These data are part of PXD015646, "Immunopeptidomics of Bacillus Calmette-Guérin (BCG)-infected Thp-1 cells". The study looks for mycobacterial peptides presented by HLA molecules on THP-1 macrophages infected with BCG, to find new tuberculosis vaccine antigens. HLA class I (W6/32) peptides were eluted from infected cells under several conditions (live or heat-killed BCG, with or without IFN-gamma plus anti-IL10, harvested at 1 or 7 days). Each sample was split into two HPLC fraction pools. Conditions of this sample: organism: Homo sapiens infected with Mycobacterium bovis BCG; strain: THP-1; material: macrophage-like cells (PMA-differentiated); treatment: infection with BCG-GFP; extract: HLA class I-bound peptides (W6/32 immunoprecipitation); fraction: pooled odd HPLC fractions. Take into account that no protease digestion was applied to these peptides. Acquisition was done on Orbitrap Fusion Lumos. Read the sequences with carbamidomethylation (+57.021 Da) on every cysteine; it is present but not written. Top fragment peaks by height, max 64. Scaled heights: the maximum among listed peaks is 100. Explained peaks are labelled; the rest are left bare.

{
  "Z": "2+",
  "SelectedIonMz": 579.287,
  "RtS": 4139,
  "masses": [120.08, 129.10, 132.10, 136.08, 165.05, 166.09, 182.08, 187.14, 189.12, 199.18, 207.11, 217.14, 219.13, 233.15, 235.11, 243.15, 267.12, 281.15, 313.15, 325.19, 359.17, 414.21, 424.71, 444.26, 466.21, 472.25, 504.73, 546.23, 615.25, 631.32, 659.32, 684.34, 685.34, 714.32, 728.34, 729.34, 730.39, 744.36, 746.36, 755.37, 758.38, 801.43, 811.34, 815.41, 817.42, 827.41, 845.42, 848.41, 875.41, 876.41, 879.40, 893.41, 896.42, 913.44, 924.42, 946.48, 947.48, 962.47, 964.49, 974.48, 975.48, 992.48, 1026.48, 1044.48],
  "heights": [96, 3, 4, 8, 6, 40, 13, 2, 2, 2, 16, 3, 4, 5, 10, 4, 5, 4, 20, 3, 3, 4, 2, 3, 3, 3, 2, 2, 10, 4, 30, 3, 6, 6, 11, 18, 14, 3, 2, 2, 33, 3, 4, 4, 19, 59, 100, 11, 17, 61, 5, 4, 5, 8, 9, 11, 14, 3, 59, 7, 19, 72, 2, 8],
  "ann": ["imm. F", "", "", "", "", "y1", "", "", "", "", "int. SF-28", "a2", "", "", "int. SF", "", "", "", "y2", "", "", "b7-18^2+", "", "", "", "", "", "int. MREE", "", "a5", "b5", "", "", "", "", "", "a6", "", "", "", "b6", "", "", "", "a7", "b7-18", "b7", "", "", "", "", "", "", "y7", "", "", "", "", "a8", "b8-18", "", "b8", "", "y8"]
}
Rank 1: IMREEVSFF
ID confidence: almost certain
PTMs: none; Formula: C53H80N12O15S; Source protein: Inactive phospholipase C-like protein 2 (PLCL2, Q9UPR0); Residues: 732-740; Stretches of unproven order: R3-E5